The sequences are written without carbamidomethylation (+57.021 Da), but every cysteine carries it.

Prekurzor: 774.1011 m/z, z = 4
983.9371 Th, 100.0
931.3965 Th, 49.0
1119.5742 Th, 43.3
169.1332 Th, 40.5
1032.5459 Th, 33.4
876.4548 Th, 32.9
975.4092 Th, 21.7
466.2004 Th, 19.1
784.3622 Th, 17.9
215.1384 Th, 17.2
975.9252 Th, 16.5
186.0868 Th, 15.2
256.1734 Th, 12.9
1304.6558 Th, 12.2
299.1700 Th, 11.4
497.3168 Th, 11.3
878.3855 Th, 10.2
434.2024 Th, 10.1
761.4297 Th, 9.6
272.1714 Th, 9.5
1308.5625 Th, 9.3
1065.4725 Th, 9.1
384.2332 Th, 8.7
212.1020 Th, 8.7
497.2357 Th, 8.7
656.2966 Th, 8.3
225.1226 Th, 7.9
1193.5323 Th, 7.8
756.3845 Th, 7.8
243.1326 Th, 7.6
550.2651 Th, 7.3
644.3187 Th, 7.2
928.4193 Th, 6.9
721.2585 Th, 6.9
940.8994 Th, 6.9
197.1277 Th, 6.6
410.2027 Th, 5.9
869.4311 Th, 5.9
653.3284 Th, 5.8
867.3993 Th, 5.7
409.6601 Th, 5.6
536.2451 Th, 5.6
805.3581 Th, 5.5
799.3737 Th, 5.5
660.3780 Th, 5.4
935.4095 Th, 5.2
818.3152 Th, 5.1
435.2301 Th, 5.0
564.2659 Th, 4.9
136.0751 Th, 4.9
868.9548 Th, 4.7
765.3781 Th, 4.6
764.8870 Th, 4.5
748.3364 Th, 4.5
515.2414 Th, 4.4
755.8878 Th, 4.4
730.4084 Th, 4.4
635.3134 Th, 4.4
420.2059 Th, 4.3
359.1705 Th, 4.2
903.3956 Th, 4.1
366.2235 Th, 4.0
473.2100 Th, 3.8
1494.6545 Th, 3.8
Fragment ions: y16++ = 983.94, b8 = 931.40, y16-NH3++ = 975.41, b8++ = 466.20, b7 = 784.36, y16-NH3++ isotope = 975.93, y14++ = 878.39, y2 = 272.17, y10 = 1308.56, y8 = 1065.47, y16+++ = 656.30, y9 = 1193.53, y7 = 928.42, b8-CH4SO = 867.40, y6 = 799.37, y15++ = 935.41, b4 = 435.23, Y immonium = 136.08, internal-PNF = 359.17, a8 = 903.40, internal-PNFN = 473.21, y12 = 1494.65
Plausible peptides:
* LPHSEGYM(ox)PVPNFNSVDQHENSYYPR (prob. 0.99)
Formula: C137H193N37O44S
Mass error: +1.0 ppm
Explained intensity: 43%
Residues whose order the peaks leave open: L1-S4, E5-Y7, P9-V10, F13-N14, S15-V16, N21-Y24, P25-R26

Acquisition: Sample conditions: run type: standard; material: synthetic tryptic peptide pool. Instrument used: Orbitrap Fusion ETD. Fragmentation used: HCD. The sample consists of synthetic peptides.